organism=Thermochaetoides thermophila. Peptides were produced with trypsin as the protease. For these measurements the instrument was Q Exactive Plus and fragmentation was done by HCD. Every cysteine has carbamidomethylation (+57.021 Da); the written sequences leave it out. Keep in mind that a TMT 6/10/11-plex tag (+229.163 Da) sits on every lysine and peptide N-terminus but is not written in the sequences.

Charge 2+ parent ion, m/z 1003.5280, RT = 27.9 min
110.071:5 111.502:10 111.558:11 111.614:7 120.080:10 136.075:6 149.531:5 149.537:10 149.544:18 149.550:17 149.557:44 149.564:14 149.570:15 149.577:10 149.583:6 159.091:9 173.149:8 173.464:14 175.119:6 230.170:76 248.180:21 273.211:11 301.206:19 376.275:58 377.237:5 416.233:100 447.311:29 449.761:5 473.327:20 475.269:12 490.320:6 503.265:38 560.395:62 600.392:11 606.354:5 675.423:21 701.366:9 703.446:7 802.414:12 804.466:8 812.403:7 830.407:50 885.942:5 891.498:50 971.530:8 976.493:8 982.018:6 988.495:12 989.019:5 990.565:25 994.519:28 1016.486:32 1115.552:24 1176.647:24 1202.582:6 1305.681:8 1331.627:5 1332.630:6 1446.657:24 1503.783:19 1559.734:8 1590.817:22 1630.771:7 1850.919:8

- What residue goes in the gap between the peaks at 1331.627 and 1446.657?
  The two peaks differ by 115.030; this matches aspartate (D), residue mass 115.027.

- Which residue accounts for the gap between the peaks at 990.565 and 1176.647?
  The gap amounts to 186.082; the matching residue is tryptophan (W) at residue mass 186.079.

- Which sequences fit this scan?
  ADSPTEWVSEDLAK
Chance of being right: 0.99

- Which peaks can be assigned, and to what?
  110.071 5 none
111.502 10 none
111.558 11 none
111.614 7 none
120.080 10 none
136.075 6 none
149.531 5 none
149.537 10 none
149.544 18 none
149.550 17 none
149.557 44 none
149.564 14 none
149.570 15 none
149.577 10 none
149.583 6 none
159.091 9 imm(W)
173.149 8 none
173.464 14 none
175.119 6 none
230.170 76 intact tag
248.180 21 none
273.211 11 a1
301.206 19 b1
376.275 58 y1
377.237 5 none
416.233 100 b2
447.311 29 y2
449.761 5 none
473.327 20 none
475.269 12 a3
490.320 6 none
503.265 38 b3
560.395 62 y3
600.392 11 none
606.354 5 none
675.423 21 y4
701.366 9 b5
703.446 7 none
802.414 12 a6
804.466 8 y5
812.403 7 b6-H2O
830.407 50 b6
885.942 5 none
891.498 50 y6
971.530 8 none
976.493 8 none
982.018 6 none
988.495 12 a7
989.019 5 none
990.565 25 y7
994.519 28 precursor-H2O++
1016.486 32 b7
1115.552 24 b8
1176.647 24 y8
1202.582 6 b9
1305.681 8 y9
1331.627 5 b10
1332.630 6 b10 13C
1446.657 24 b11
1503.783 19 y11
1559.734 8 b12
1590.817 22 y12
1630.771 7 b13
1850.919 8 none

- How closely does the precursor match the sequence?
  m/z (calc) = 1003.5278; error = +0.2 ppm.

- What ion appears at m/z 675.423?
  Ion y4 is the peak at m/z 675.423: the last 4 residues (DLAK), charge 1+.

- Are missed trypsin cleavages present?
  No site was missed.

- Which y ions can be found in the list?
  y1, y2, y3, y4, y5, y6, y7, y8, y9, y11 and y12.